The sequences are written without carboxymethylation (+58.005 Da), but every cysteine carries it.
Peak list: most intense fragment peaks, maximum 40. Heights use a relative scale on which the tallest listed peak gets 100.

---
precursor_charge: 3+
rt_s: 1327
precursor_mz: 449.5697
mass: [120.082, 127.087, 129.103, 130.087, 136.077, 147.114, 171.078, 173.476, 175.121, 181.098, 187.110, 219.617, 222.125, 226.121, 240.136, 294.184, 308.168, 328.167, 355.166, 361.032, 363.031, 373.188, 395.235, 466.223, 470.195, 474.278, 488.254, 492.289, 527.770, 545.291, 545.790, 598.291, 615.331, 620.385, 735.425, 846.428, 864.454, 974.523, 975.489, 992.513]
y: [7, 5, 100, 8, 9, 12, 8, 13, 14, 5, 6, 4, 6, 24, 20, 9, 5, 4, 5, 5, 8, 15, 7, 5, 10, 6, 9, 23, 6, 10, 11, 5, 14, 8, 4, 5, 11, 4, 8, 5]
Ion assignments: 147.114 y1 +K, 294.184 y2 +F, 395.235 y3 +T, 492.289 y4 +P, 620.385 y5 +K, 864.454 y7 +ED, 992.513 y8 +Q, 545.291 y9^2+ +P, 129.103 y1-H2O, 130.087 y1-NH3, 474.278 y4-H2O, 975.489 y8-NH3, 488.254 y8-NH3^2+, 240.136 b2-H2O, 355.166 b6-H2O^2+, 470.195 internal PQED, 598.291 internal PQEDK, 120.082 imm F, 545.790 y9^2+ 13C
Ranking:
* EKPQEDKPTFK, probability 99%
Mods: none; Elemental formula: C60H95N15O20; Calculated monoisotopic mass: 1345.6878 Da; Order not shown by the fragments: E1-K2, E5-D6

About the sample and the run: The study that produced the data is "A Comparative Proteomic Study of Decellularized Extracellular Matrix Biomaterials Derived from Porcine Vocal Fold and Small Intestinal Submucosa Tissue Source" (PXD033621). Material from Sus scrofa was analysed. Sample conditions: material: small intestinal submucosa; treatment: decellularized (commercial). Cleaved with trypsin. The data come from Orbitrap Fusion.